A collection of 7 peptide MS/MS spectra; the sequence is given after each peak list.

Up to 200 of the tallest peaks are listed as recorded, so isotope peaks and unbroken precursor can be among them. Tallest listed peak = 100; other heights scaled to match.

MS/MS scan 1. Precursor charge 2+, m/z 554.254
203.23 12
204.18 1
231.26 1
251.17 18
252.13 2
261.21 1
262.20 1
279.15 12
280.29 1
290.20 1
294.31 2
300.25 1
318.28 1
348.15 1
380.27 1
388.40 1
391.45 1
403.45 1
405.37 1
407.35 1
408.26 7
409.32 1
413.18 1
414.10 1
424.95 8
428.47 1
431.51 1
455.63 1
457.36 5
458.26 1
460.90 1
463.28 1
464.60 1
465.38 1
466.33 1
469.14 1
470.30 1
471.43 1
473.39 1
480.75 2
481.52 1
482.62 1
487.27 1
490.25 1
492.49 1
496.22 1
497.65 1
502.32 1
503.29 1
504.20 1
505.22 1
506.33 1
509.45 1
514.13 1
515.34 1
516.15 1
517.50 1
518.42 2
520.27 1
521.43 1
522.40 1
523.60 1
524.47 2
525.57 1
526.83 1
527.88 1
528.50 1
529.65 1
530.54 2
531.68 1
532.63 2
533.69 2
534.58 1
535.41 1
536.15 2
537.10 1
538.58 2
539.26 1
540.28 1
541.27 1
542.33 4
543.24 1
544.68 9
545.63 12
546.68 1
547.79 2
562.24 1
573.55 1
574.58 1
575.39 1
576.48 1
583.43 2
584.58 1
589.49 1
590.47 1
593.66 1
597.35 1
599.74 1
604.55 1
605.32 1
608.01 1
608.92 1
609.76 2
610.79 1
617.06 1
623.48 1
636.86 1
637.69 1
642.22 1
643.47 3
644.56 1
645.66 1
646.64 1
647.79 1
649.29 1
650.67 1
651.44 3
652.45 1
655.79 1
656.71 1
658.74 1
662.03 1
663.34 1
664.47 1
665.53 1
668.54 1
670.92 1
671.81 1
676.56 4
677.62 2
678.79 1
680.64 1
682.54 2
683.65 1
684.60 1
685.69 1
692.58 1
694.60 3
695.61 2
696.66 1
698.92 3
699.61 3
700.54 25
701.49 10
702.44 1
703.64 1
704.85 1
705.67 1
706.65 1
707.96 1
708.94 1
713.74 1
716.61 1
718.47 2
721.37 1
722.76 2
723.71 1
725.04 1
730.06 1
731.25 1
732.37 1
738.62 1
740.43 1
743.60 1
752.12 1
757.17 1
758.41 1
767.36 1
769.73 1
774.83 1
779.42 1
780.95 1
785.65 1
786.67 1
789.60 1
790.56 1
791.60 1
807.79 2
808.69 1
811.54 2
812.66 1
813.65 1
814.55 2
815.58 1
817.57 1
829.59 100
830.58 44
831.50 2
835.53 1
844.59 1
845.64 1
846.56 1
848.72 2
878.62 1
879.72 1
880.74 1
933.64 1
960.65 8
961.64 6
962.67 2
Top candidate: FMEGWYFK
Assignment confidence: 0.99
Observed mass: 1106.493 Da; Residues whose order the peaks leave open: F7-K8
Peak identities: 251.17 a2; 279.15 b2; 408.26 b3; 409.32 b3+i; 457.36 y3; 458.26 y3+i; 545.63 prec-H2O^2; 643.47 y4; 644.56 y4+i; 651.44 b5; 652.45 b5+i; 682.54 y5-H2O; 683.65 y5-H2O+i; 700.54 y5; 701.49 y5+i; 811.54 y6-H2O; 812.66 y6-H2O+i; 814.55 b6; 815.58 b6+i; 829.59 y6; 830.58 y6+i; 960.65 y7

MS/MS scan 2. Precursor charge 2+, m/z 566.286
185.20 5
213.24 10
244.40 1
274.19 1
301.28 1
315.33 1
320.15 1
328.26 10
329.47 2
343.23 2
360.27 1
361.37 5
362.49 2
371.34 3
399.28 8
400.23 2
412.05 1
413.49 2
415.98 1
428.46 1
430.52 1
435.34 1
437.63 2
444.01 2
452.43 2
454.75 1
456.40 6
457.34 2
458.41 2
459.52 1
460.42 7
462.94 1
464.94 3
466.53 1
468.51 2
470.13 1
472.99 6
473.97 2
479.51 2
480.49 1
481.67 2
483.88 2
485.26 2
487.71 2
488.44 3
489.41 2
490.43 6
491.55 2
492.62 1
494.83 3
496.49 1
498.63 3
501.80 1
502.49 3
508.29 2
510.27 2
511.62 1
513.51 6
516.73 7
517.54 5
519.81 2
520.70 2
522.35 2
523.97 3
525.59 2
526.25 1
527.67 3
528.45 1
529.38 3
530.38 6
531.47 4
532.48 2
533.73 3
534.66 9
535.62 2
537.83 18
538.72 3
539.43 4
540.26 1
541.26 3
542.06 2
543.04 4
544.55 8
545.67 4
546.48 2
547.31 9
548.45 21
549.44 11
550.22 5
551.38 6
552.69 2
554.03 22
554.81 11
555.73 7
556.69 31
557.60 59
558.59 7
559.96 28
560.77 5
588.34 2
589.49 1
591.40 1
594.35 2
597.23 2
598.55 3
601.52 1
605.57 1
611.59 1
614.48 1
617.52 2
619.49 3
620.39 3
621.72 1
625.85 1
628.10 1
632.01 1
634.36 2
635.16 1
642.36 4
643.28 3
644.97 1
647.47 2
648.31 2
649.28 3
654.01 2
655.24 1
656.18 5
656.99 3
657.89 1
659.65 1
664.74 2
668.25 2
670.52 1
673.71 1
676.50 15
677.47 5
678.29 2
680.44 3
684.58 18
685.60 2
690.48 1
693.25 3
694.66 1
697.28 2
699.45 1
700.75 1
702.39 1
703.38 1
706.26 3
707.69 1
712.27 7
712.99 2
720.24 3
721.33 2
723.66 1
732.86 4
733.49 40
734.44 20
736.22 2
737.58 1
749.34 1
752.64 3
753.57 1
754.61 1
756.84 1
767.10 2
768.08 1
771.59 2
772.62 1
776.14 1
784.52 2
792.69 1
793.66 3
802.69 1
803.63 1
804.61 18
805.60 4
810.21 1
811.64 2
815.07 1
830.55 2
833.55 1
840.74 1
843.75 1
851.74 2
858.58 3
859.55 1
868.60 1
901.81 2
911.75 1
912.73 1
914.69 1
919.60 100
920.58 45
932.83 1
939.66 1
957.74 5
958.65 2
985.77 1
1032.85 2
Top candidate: VIDAGGEESVR
Assignment confidence: 0.99
Observed mass: 1130.557 Da; Residues whose order the peaks leave open: V1-I2, V10-R11
Peak identities: 185.20 a2; 213.24 b2; 328.26 b3; 361.37 y3; 371.34 a4; 399.28 b4; 400.23 b4+i; 456.40 b5; 457.34 b5+i; 490.43 y4; 491.55 y4+i; 513.51 b6; 557.60 prec-H2O^2; 619.49 y5; 642.36 b7; 676.50 y6; 677.47 y6+i; 733.49 y7; 734.44 y7+i; 771.59 b8; 772.62 b8+i; 804.61 y8; 805.60 y8+i; 858.58 b9; 859.55 b9+i; 919.60 y9; 920.58 y9+i

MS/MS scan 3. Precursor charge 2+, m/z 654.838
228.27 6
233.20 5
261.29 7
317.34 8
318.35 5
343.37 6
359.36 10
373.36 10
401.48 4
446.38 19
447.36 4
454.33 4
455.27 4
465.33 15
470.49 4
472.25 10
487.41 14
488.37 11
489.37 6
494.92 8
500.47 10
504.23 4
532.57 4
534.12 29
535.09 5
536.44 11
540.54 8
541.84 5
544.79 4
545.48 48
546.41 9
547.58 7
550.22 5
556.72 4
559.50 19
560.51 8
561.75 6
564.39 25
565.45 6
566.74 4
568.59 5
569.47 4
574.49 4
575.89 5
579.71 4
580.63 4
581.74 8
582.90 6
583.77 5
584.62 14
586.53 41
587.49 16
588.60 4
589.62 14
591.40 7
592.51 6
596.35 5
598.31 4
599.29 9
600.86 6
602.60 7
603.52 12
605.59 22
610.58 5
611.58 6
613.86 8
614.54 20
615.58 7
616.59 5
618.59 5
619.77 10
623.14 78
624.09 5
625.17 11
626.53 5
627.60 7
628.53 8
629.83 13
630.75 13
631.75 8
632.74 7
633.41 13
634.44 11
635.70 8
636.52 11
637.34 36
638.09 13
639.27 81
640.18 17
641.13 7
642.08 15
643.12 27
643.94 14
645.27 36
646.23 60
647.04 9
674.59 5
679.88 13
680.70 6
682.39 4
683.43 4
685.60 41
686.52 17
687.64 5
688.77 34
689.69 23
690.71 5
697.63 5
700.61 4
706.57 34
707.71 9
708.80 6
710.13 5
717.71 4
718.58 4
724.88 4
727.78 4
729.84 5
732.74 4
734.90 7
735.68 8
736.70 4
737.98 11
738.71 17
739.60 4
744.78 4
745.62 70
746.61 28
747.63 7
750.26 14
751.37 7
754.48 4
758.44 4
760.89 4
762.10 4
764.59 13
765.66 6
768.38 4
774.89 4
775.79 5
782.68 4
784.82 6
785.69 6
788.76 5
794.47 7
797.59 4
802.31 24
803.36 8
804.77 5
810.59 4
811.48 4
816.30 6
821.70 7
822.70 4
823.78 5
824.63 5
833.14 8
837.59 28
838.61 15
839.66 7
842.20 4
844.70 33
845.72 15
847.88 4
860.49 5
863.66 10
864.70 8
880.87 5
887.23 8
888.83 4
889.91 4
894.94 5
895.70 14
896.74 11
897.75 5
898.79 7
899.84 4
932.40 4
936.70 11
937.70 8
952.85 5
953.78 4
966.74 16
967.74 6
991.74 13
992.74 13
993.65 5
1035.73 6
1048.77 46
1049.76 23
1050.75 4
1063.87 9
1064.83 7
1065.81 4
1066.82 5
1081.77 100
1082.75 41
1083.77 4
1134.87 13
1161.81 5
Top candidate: M[Oxidation]LGM[Oxidation]VSIGDVVR
Assignment confidence: 0.99
Observed mass: 1307.661 Da; Residues whose order the peaks leave open: S6-I7, G8-D9
Peak identities: 261.29 b2; 373.36 y3 or y7^2; 465.33 b4; 470.49 y4-H2O; 536.44 a5; 545.48 y5; 564.39 b5; 565.45 b5+i; 633.41 b6-H2O; 646.23 prec-H2O^2; 745.62 y7; 746.61 y7+i; 764.59 b7; 765.66 b7+i; 844.70 y8; 845.72 y8+i; 936.70 b9; 937.70 b9+i; 991.74 y9; 1035.73 b10; 1048.77 y10; 1049.76 y10+i; 1134.87 b11; 1161.81 y11

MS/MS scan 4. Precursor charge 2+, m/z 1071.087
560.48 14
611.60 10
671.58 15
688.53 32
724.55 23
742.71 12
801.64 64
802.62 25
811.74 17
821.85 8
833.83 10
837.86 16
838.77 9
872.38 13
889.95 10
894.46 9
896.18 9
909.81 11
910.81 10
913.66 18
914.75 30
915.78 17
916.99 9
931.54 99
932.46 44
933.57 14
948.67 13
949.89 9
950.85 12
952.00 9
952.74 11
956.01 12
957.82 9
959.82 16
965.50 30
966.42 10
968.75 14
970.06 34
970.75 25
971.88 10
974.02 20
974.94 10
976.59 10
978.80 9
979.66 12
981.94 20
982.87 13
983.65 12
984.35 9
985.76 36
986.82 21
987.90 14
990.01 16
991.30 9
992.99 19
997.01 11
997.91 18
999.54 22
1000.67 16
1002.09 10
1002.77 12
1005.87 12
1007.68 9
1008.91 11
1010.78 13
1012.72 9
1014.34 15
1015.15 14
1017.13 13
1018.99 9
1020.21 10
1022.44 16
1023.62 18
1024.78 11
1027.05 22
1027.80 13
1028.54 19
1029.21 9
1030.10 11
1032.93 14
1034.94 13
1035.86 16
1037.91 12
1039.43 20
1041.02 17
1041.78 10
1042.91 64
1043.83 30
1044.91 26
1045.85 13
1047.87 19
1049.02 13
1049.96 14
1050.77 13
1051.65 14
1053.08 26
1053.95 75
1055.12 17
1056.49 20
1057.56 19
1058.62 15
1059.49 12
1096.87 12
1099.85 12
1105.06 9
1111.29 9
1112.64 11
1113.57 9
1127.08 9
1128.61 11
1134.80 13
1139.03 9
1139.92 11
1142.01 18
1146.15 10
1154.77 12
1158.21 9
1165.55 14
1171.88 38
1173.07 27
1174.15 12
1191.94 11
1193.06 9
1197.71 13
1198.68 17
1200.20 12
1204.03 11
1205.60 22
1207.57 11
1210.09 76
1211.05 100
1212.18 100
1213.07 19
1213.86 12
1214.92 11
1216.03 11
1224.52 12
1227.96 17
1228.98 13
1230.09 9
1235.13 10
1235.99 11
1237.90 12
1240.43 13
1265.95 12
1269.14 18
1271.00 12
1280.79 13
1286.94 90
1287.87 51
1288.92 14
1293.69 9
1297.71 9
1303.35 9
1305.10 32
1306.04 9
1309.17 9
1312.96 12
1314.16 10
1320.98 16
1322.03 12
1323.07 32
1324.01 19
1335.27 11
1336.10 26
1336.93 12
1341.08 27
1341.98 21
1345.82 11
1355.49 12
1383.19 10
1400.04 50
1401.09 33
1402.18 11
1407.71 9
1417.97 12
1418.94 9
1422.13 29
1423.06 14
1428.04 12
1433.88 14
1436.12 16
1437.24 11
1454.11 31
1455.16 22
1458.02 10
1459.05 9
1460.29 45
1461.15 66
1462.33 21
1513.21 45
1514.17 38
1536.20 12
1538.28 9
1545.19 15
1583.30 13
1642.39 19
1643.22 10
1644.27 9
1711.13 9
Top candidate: LTVDSILLDEGAIIQEGLNK
Assignment confidence: 0.99
Observed mass: 2140.159 Da; Residues whose order the peaks leave open: L1-I6, G17-K20
Peak identities: 560.48 y5; 611.60 b6-H2O; 688.53 y6; 742.71 b7; 801.64 y7; 802.62 y7+i; 914.75 y8; 915.78 y8+i; 952.74 b9-H2O; 970.75 b9; 971.88 b9+i; 985.76 y9; 986.82 y9+i; 1042.91 y10; 1043.83 y10+i; 1099.85 b10; 1171.88 y11; 1173.07 y11+i; 1227.96 b12; 1228.98 b12+i; 1286.94 y12; 1287.87 y12+i; 1341.08 b13; 1341.98 b13+i; 1400.04 y13; 1401.09 y13+i; 1454.11 b14; 1455.16 b14+i; 1513.21 y14; 1514.17 y14+i; 1711.13 b16

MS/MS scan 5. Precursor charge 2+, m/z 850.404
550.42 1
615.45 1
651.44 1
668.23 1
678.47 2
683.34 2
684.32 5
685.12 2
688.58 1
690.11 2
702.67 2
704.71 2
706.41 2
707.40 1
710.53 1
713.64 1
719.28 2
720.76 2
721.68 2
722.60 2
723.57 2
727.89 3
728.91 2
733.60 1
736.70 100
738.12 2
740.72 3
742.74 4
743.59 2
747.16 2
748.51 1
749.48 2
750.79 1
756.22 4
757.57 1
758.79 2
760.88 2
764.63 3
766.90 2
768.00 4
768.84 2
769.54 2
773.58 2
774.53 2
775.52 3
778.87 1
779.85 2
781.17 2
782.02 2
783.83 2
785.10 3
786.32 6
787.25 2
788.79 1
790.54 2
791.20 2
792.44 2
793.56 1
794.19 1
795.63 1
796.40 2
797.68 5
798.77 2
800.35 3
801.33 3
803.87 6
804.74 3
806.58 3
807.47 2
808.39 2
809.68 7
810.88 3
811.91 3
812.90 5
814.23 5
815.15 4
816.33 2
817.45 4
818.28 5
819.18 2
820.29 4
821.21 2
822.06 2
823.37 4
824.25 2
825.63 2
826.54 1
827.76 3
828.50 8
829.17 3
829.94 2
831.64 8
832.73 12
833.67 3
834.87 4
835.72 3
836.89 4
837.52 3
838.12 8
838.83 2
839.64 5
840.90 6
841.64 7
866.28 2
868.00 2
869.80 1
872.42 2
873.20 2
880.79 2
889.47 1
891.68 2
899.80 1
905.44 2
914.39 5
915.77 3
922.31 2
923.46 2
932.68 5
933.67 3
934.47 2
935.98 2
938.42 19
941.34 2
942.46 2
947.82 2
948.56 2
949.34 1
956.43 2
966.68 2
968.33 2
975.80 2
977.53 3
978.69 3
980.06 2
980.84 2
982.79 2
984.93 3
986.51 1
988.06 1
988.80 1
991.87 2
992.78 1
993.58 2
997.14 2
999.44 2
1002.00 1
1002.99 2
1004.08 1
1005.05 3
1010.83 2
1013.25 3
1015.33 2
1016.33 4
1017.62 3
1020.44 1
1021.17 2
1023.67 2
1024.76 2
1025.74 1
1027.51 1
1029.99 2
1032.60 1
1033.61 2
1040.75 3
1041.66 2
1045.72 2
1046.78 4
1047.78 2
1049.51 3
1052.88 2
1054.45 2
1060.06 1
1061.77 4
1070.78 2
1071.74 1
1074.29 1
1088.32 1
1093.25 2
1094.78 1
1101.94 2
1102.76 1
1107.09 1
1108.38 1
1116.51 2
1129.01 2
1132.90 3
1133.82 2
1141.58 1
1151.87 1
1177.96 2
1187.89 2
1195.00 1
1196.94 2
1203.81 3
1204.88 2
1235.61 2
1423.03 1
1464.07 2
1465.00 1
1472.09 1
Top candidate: EVPGNAAM[Oxidation]FGSYEAIK
Assignment confidence: 0.85
Observed mass: 1698.793 Da; Residues whose order the peaks leave open: E1-V2, P3-M8, F9-K16
Peak identities: 736.70 y14^2; 786.32 b8; 787.25 b8+i; 914.39 y8

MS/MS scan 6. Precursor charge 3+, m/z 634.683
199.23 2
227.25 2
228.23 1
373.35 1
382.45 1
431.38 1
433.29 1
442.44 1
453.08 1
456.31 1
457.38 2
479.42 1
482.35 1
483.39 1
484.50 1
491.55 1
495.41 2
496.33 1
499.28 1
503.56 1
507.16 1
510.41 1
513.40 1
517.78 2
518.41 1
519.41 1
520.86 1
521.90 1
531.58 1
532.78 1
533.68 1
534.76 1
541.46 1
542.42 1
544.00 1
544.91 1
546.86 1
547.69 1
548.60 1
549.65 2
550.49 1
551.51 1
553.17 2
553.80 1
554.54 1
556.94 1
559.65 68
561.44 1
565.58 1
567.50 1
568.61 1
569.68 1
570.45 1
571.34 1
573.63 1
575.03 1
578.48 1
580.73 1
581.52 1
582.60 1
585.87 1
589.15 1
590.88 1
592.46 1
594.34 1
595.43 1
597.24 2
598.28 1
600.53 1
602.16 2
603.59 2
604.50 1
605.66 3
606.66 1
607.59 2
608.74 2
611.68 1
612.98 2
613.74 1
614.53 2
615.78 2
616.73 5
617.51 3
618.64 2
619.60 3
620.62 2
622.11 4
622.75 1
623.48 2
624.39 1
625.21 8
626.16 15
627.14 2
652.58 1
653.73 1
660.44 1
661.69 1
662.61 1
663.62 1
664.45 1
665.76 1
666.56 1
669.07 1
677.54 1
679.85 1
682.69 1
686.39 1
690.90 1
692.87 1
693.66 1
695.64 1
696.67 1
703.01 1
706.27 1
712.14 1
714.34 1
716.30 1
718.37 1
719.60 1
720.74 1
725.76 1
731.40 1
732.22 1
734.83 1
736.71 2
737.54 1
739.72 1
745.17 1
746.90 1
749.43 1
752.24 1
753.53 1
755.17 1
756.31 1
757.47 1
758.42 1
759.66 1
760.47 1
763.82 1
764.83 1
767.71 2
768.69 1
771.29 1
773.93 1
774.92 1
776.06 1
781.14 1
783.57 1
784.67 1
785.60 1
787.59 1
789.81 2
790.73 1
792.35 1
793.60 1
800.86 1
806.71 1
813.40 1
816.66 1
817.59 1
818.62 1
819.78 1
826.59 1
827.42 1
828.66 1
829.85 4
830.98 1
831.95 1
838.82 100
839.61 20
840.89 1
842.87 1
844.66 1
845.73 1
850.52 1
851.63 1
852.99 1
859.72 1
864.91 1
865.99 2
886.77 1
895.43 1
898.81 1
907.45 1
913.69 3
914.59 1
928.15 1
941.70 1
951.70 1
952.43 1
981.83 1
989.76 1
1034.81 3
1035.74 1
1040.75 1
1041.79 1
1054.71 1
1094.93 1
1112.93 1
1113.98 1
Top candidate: ILPEGIHQTPADVVEVGK
Assignment confidence: 0.98
Observed mass: 1901.027 Da; Residues whose order the peaks leave open: P3-I6, H7-T9, P10-K18
Peak identities: 227.25 b2; 559.65 y16^3; 597.24 y17^3; 623.48 b6; 624.39 b6+i; 838.82 y16^2; 913.69 y9; 914.59 y9+i

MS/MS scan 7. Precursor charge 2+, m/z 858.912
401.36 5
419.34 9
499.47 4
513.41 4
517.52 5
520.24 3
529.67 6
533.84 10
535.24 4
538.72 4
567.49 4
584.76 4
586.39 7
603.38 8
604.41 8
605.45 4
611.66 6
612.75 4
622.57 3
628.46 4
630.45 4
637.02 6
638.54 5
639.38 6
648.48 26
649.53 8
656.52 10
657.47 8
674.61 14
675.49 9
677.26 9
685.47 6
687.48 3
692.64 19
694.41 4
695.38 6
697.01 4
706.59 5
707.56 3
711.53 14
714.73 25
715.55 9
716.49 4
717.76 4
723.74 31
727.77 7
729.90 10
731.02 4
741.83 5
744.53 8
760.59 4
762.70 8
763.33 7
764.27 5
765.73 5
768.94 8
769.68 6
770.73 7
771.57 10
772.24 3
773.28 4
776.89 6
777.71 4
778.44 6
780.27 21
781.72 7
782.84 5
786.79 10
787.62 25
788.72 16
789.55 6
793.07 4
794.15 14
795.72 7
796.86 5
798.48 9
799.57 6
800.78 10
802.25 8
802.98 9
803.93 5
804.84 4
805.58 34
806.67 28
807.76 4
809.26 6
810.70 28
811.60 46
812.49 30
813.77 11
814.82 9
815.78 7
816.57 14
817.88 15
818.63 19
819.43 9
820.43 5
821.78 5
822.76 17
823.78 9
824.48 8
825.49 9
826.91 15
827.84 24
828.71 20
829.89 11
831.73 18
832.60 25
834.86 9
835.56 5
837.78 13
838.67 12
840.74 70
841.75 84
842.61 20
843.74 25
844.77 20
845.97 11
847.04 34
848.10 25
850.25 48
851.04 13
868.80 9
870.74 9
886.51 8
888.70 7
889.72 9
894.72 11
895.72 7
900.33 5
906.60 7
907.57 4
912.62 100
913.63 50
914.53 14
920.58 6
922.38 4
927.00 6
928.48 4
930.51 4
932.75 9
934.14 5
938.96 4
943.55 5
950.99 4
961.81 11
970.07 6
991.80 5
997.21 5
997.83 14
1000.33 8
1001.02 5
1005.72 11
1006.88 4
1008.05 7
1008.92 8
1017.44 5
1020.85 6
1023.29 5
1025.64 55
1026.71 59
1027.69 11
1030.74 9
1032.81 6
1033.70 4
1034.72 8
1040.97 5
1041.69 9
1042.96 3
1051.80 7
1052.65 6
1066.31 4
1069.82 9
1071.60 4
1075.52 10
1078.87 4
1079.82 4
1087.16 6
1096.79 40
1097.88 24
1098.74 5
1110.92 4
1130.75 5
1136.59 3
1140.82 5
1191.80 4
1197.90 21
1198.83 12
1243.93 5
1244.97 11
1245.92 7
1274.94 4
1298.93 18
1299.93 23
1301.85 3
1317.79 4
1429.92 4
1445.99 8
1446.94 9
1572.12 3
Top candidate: SAIM[Oxidation]TTAITYDNTGNK
Assignment confidence: 0.99
Observed mass: 1715.809 Da; Residues whose order the peaks leave open: S1-A2, M4-T6, D11-K16
Peak identities: 419.34 b4 or y4; 603.38 b6-H2O; 630.45 y6-H2O; 648.48 y6; 649.53 y6+i; 692.64 b7; 723.74 y13^2; 780.27 y14^2; 787.62 b8-H2O; 788.72 b8-H2O+i; 805.58 b8; 811.60 y7; 812.49 y7+i; 850.25 prec-H2O^2; 888.70 b9-H2O; 906.60 b9; 907.57 b9+i; 912.62 y8; 913.63 y8+i; 1025.64 y9; 1069.82 b10; 1096.79 y10; 1097.88 y10+i

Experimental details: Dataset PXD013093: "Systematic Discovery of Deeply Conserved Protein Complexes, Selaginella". Species: Selaginella moellendorffii. Cleaved with trypsin. Data were collected on Orbitrap Fusion Lumos. Fragment masses are of low resolution, good to about 0.5 m/z.